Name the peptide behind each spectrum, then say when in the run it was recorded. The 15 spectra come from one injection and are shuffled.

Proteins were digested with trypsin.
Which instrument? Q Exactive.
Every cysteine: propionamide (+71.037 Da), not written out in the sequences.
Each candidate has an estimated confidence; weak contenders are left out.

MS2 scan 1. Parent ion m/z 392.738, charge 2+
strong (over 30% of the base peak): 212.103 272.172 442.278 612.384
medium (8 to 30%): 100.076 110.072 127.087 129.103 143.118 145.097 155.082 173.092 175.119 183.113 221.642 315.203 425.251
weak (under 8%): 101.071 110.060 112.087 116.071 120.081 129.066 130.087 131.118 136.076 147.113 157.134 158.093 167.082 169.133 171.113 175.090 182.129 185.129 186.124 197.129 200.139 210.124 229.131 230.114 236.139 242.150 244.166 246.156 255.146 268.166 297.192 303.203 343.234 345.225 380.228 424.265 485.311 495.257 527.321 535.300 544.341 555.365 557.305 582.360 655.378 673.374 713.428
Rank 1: ATGIPVAR (confidence 0.99)
Assigned peaks:
112.087 → imm. R-NH3
143.118 → internal-GI-CO
145.097 → a2+
155.082 → b2-H2O+
158.093 → y1-NH3+
169.133 → internal-PV-CO
171.113 → internal-GI
173.092 → b2+
175.119 → y1+
197.129 → internal-PV
212.103 → b3-H2O+
221.642 → y4++
229.131 → y2-NH3+
230.114 → b3+
246.156 → y2+
268.166 → internal-GIP
345.225 → y3+
424.265 → y4-H2O+
425.251 → y4-NH3+
442.278 → y4+
555.365 → y5+
612.384 → y6+
713.428 → y7+
Eluted at 19.6 min

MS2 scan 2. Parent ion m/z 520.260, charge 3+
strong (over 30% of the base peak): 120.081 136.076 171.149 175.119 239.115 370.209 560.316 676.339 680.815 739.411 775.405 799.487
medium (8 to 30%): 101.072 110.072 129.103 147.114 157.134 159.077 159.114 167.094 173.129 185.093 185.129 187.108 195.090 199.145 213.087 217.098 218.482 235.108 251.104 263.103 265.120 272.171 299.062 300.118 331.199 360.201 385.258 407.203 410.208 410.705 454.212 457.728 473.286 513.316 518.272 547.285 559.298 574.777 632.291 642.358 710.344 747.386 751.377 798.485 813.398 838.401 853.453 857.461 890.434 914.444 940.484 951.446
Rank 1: VVPDSFTHGTSQQR (confidence 0.99)
Assigned peaks:
101.072 → imm. Q
110.072 → imm. H
120.081 → imm. F
171.149 → a2+
175.119 → y1+
199.145 → b2+
300.118 → internal-PDS
407.203 → y7++
454.212 → y12+++
457.728 → y8++
518.272 → y4+
574.777 → y10++
632.291 → y11++
676.339 → y6+
680.815 → y12++
813.398 → y7+
914.444 → y8+
Eluted at 20.4 min

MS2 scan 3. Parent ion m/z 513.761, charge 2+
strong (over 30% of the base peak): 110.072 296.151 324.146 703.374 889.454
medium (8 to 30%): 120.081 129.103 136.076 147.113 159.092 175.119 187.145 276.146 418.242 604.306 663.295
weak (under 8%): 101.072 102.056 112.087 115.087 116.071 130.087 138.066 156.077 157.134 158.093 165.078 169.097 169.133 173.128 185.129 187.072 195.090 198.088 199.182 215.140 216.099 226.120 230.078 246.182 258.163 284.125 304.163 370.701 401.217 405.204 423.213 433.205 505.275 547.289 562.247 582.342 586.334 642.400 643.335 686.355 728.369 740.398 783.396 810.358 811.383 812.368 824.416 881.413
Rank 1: HWVGESGVR (confidence 0.99)
Assigned peaks:
102.056 → imm. E
110.072 → imm. H
112.087 → imm. R-NH3
158.093 → y1-NH3+
159.092 → imm. W
175.119 → y1+
187.072 → internal-GE
296.151 → a2+
324.146 → b2+
401.217 → y4-NH3+
405.204 → b3-H2O+
418.242 → y4+
423.213 → b3+
547.289 → y5+
604.306 → y6+
703.374 → y7+
889.454 → y8+
Eluted at 18.8 min

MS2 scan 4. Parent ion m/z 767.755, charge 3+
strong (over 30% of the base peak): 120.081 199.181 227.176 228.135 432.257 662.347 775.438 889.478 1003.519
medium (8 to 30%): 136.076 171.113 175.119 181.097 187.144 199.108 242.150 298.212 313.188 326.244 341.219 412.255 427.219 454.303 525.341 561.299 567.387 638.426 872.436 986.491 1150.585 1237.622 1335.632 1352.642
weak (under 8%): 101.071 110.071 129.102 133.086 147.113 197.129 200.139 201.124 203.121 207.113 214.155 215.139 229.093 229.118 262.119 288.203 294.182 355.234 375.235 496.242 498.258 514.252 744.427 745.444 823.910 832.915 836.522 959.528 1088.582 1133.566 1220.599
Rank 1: LIVQLAPTIDSFNNLTEGSLR (confidence 0.99)
Assigned peaks:
101.071 → imm. Q
120.081 → imm. F
171.113 → internal-PT-CO
175.119 → y1+
181.097 → internal-PT-H2O
187.144 → internal-TI-CO
197.129 → internal-TI-H2O
199.108 → internal-PT
199.181 → a2+
200.139 → internal-VQ-CO
201.124 → internal-SL
214.155 → internal-QL-CO
215.139 → internal-TI
227.176 → b2+
228.135 → internal-VQ
229.093 → internal-NN
229.118 → internal-ID
242.150 → internal-QL
262.119 → internal-FN
288.203 → y2+
313.188 → internal-QLA
326.244 → b3+
341.219 → internal-IVQ
375.235 → y3+
412.255 → internal-VQLA
427.219 → internal-PTID
432.257 → y4+
454.303 → b4+
514.252 → internal-PTIDS
561.299 → y5+
567.387 → b5+
638.426 → b6+
662.347 → y6+
775.438 → y7+
823.910 → y15-NH3++
836.522 → b8+
889.478 → y8+
986.491 → y9-NH3+
1003.519 → y9+
1133.566 → y10-NH3+
1150.585 → y10+
1220.599 → y11-NH3+
1237.622 → y11+
1352.642 → y12+
Eluted at 54.2 min

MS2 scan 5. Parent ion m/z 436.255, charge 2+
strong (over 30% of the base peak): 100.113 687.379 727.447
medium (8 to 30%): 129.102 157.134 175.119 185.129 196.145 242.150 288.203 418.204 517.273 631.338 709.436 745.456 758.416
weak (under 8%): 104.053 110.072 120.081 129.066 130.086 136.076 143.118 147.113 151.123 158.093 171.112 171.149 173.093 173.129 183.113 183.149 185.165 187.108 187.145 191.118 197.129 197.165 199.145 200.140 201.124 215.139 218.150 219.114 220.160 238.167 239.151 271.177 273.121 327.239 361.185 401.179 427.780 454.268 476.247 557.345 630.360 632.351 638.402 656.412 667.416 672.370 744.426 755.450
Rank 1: LAGLVGADR (confidence 0.99)
Assigned peaks:
157.134 → a2+
158.093 → y1-NH3+
175.119 → y1+
185.129 → b2+
242.150 → b3+
273.121 → y2-NH3+
361.185 → y3+
401.179 → y4-NH3+
418.204 → y4+
517.273 → y5+
630.360 → y6+
687.379 → y7+
758.416 → y8+
Eluted at 23.4 min

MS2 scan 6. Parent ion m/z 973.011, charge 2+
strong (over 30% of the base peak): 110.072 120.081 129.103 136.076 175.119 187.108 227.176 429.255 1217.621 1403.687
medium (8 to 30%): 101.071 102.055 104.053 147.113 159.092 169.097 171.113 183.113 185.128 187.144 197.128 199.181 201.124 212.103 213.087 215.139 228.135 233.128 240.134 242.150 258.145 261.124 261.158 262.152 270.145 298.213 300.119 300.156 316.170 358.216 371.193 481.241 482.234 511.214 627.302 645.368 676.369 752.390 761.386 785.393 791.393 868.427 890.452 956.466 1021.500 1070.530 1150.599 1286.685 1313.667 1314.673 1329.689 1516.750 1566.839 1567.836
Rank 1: LLMAIGEPVMVDTALESR (confidence 0.99)
Assigned peaks:
102.055 → imm. E
104.053 → imm. M
175.119 → y1+
199.181 → a2+
227.176 → b2+
242.150 → internal-AIG
262.152 → y2+
300.156 → internal-IGE
316.170 → internal-LMA
358.216 → b3+
371.193 → internal-AIGE
429.255 → b4+
676.369 → y6+
785.393 → y15-H2O++
791.393 → y7+
890.452 → y8+
1021.500 → y9+
1217.621 → y11+
1403.687 → y13+
1516.750 → y14+
Eluted at 52.0 min

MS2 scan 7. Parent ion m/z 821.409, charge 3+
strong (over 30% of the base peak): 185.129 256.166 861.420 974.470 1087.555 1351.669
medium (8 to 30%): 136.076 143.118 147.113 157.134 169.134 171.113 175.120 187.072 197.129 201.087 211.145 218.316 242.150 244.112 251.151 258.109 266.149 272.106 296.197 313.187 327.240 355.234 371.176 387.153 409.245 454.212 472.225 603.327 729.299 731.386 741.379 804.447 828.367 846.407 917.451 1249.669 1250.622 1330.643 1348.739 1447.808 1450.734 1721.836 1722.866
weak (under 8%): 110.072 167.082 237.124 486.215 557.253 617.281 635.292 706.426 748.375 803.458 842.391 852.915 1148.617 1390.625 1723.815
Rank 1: IAAVAEGEPCVTYIGADGAGHYVK (confidence 0.99)
Assigned peaks:
110.072 → imm. H
136.076 → imm. Y
143.118 → internal-AV-CO
147.113 → y1+
157.134 → a2+
171.113 → internal-AV
185.129 → b2+
187.072 → internal-EG
201.087 → internal-AE
242.150 → internal-AAV
244.112 → internal-PC-CO
256.166 → b3+
258.109 → internal-AEG
272.106 → internal-PC
313.187 → internal-AAVA
327.240 → a4+
355.234 → b4+
371.176 → internal-PCV
387.153 → internal-AEGE
409.245 → y3+
472.225 → internal-PCVT
603.327 → y5+
731.386 → y7+
741.379 → b8+
748.375 → internal-PCVTYI
846.407 → y8+
852.915 → y16-NH3++
861.420 → y16++
917.451 → y9+
974.470 → y10+
1087.555 → y11+
1250.622 → y12+
1351.669 → y13+
1450.734 → y14+
1721.836 → y16+
Eluted at 33.2 min

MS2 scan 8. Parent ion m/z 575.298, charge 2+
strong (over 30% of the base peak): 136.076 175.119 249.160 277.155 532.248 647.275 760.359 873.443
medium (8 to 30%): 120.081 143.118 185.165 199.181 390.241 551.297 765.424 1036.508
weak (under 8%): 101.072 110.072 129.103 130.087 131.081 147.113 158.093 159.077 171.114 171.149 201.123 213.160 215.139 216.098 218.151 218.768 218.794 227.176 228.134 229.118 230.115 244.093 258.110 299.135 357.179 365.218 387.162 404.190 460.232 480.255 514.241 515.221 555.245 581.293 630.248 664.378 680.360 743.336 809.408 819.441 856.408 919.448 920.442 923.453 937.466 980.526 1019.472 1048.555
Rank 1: IYLIDQNDR (confidence 0.99)
Assigned peaks:
101.072 → imm. Q
136.076 → imm. Y
158.093 → y1-NH3+
175.119 → y1+
199.181 → internal-LI-CO
201.123 → internal-ID-CO
216.098 → internal-DQ-CO
227.176 → internal-LI
229.118 → internal-ID
244.093 → internal-DQ
249.160 → a2+
277.155 → b2+
357.179 → internal-IDQ
387.162 → y3-NH3+
390.241 → b3+
404.190 → y3+
514.241 → y4-H2O+
515.221 → y4-NH3+
532.248 → y4+
630.248 → y5-NH3+
647.275 → y5+
743.336 → y6-NH3+
760.359 → y6+
873.443 → y7+
1019.472 → y8-NH3+
1036.508 → y8+
Eluted at 29.7 min

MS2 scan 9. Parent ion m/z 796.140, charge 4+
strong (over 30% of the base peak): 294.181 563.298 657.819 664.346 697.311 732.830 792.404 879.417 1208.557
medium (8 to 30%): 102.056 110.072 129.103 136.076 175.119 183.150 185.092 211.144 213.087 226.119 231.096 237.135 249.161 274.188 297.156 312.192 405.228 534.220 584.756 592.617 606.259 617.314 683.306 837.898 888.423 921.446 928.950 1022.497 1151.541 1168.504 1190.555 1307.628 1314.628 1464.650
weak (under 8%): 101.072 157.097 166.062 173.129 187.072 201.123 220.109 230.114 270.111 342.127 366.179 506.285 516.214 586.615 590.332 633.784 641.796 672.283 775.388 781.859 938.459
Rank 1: VHEQTYSHGEPQAPLTVVGETEQTGTMVR (confidence 0.99)
Assigned peaks:
101.072 → imm. Q
102.056 → imm. E
110.072 → imm. H
129.103 → internal-VG-CO
136.076 → imm. Y
157.097 → internal-VG
173.129 → internal-TV-CO
175.119 → y1+
183.150 → internal-PL-CO
187.072 → internal-GE
201.123 → internal-TV
211.144 → internal-PL
213.087 → internal-ET-H2O
226.119 → internal-PQ
230.114 → internal-QT
231.096 → internal-ET
237.135 → b2+
274.188 → y2+
294.181 → internal-PLT-H2O
297.156 → internal-PQA
312.192 → internal-PLT
366.179 → b3+
405.228 → y3+
563.298 → y5+
584.756 → b10++
592.617 → b16+++
664.346 → y6+
697.311 → b12++
732.830 → b13++
792.404 → y7+
837.898 → b15++
879.417 → b16-H2O++
888.423 → b16++
921.446 → y8+
928.950 → b17-H2O++
1022.497 → y9+
1151.541 → y10+
1168.504 → b10+
1190.555 → y11-H2O+
1208.557 → y11+
1307.628 → y12+
1464.650 → b13+
Eluted at 31.3 min

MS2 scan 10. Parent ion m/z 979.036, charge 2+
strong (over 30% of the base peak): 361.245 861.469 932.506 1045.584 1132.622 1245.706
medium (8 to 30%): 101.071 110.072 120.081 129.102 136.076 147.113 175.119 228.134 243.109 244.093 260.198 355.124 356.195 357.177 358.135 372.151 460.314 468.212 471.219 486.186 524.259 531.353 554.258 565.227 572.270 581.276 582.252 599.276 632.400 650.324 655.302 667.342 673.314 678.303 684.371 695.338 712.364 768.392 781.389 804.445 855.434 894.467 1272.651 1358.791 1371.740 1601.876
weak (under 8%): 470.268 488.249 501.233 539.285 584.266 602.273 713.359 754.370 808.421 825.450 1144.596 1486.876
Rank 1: LNQDQLLSLAGGDTAVTIK (confidence 0.99)
Assigned peaks:
101.071 → imm. Q
129.102 → y1-H2O+
147.113 → y1+
228.134 → b2+
243.109 → internal-NQ
244.093 → internal-QD
260.198 → y2+
356.195 → b3+
357.177 → internal-DQL
358.135 → internal-NQD
361.245 → y3+
372.151 → internal-QDQ
460.314 → y4+
471.219 → b4+
531.353 → y5+
582.252 → b5-NH3+
599.276 → b5+
632.400 → y6+
684.371 → a6+
695.338 → b6-NH3+
712.364 → b6+
804.445 → y8+
808.421 → b7-NH3+
825.450 → b7+
861.469 → y9+
894.467 → b8-H2O+
932.506 → y10+
1045.584 → y11+
1132.622 → y12+
1245.706 → y13+
1358.791 → y14+
1601.876 → y16+
Eluted at 44.8 min

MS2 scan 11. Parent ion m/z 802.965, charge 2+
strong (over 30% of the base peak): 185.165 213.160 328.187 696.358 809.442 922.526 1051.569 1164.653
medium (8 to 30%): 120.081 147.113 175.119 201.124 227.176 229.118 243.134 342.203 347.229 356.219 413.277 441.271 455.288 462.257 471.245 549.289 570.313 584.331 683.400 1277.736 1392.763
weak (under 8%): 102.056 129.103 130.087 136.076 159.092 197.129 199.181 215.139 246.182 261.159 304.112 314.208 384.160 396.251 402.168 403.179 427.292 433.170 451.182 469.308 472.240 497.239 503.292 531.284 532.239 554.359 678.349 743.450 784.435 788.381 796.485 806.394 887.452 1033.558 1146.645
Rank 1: VLDILEILFSDTVK (confidence 0.99)
Assigned peaks:
102.056 → imm. E
120.081 → imm. F
129.103 → y1-H2O+
130.087 → y1-NH3+
147.113 → y1+
185.165 → a2+
199.181 → internal-IL-CO
201.124 → internal-TV
213.160 → b2+
215.139 → internal-LE-CO
227.176 → internal-IL
229.118 → internal-LD
243.134 → internal-LE
246.182 → y2+
261.159 → internal-LF
304.112 → internal-SDT
328.187 → b3+
342.203 → internal-LDI
347.229 → y3+
356.219 → internal-ILE
413.277 → a4+
441.271 → b4+
451.182 → internal-FSDT
455.288 → internal-LDIL
462.257 → y4+
471.245 → internal-DILE
549.289 → y5+
554.359 → b5+
678.349 → y6-H2O+
683.400 → b6+
696.358 → y6+
796.485 → b7+
809.442 → y7+
922.526 → y8+
1033.558 → y9-H2O+
1051.569 → y9+
1146.645 → y10-H2O+
1164.653 → y10+
1277.736 → y11+
1392.763 → y12+
Eluted at 57.3 min

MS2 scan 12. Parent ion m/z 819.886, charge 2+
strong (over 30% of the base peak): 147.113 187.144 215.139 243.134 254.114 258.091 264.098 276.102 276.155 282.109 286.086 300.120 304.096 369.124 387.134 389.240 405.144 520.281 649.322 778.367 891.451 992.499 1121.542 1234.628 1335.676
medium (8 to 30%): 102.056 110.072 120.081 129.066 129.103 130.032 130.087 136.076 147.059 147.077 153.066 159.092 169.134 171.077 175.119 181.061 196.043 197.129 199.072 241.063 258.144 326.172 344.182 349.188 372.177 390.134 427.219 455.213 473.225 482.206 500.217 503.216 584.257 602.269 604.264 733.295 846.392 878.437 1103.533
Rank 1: ECTLETLEEMLEK (confidence 0.99)
Assigned peaks:
102.056 → a1+
129.103 → y1-H2O+
130.087 → y1-NH3+
147.113 → y1+
187.144 → internal-TL-CO
197.129 → internal-TL-H2O
215.139 → internal-TL
243.134 → internal-LE
258.144 → y2-H2O+
276.102 → a2+
276.155 → y2+
286.086 → b2-H2O+
304.096 → b2+
326.172 → internal-TLE-H2O
344.182 → internal-TLE
372.177 → internal-LEE
387.134 → b3-H2O+
389.240 → y3+
390.134 → internal-EEM
405.144 → b3+
473.225 → internal-ETLE
500.217 → b4-H2O+
503.216 → internal-LEEM
520.281 → y4+
649.322 → y5+
778.367 → y6+
891.451 → y7+
992.499 → y8+
1103.533 → y9-H2O+
1121.542 → y9+
1234.628 → y10+
1335.676 → y11+
Eluted at 54.3 min

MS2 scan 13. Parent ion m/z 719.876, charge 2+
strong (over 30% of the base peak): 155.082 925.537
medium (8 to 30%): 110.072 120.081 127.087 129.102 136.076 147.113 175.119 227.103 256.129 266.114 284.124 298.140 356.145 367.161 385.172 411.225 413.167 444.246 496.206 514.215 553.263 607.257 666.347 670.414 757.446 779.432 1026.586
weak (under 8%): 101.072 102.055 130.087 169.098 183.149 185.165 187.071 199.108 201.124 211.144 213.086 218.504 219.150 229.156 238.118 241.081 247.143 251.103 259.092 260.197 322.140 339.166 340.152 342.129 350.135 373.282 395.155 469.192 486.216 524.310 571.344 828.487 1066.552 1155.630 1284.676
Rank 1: GPEETPASPAELIK (confidence 0.99)
Assigned peaks:
102.055 → imm. E
127.087 → a2+
129.102 → y1-H2O+
130.087 → y1-NH3+
147.113 → y1+
155.082 → b2+
169.098 → internal-PA
199.108 → internal-TP
227.103 → internal-PE
241.081 → internal-EE-H2O
256.129 → a3+
259.092 → internal-EE
260.197 → y2+
266.114 → b3-H2O+
284.124 → b3+
298.140 → internal-PAE
356.145 → internal-PEE
373.282 → y3+
385.172 → a4+
395.155 → b4-H2O+
411.225 → internal-PAEL
413.167 → b4+
496.206 → b5-H2O+
514.215 → b5+
524.310 → internal-PAELI
553.263 → internal-PASPAE
670.414 → y6+
757.446 → y7+
828.487 → y8+
925.537 → y9+
1026.586 → y10+
1155.630 → y11+
1284.676 → y12+
Eluted at 31.3 min

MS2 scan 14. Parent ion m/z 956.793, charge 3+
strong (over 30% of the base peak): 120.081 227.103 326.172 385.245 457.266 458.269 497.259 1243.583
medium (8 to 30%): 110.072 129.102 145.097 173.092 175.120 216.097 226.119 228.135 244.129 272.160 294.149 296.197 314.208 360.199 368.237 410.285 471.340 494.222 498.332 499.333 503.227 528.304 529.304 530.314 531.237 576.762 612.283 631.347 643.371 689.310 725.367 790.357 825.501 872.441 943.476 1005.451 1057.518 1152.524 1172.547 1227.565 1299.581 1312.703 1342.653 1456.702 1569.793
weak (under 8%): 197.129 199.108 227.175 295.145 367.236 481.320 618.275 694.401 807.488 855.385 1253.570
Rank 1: TADKDSATSQFFLNVADNAFLDHGQR (confidence 0.99)
Assigned peaks:
110.072 → imm. H
120.081 → imm. F
145.097 → a2+
173.092 → b2+
175.120 → y1+
216.097 → internal-SQ
228.135 → internal-LN
244.129 → internal-DK
295.145 → internal-FF
360.199 → y3+
494.222 → b10-H2O++
497.259 → y4+
503.227 → b10++
531.237 → b5+
576.762 → b11++
612.283 → y5+
618.275 → b6+
689.310 → b7+
725.367 → y6+
790.357 → b8+
872.441 → y7+
943.476 → y8+
1005.451 → b10+
1057.518 → y9+
1152.524 → b11+
1172.547 → y10+
1243.583 → y11+
1299.581 → b12+
1342.653 → y12+
1456.702 → y13+
1569.793 → y14+
Eluted at 49.8 min

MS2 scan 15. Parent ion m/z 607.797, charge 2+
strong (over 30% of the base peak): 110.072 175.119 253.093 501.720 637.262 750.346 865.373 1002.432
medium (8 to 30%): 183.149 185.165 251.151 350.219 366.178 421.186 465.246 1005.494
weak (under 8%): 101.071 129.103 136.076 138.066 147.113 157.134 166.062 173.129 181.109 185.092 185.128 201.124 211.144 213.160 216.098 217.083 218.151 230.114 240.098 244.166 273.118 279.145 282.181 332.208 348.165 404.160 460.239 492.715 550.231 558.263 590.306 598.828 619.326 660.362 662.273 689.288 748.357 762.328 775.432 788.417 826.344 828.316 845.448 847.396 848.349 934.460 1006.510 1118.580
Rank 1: VIHDISEMDR (confidence 0.99)
Assigned peaks:
110.072 → imm. H
173.129 → internal-IS-CO
175.119 → y1+
185.165 → a2+
201.124 → internal-IS
213.160 → b2+
217.083 → internal-SE
251.151 → internal-IH
253.093 → internal-HD
273.118 → y2-NH3+
332.208 → b3-H2O+
350.219 → b3+
366.178 → internal-IHD
404.160 → y3-NH3+
421.186 → y3+
465.246 → b4+
492.715 → y8-H2O++
501.720 → y8++
550.231 → y4+
558.263 → y9++
637.262 → y5+
750.346 → y6+
848.349 → y7-NH3+
865.373 → y7+
1002.432 → y8+
Eluted at 22.1 min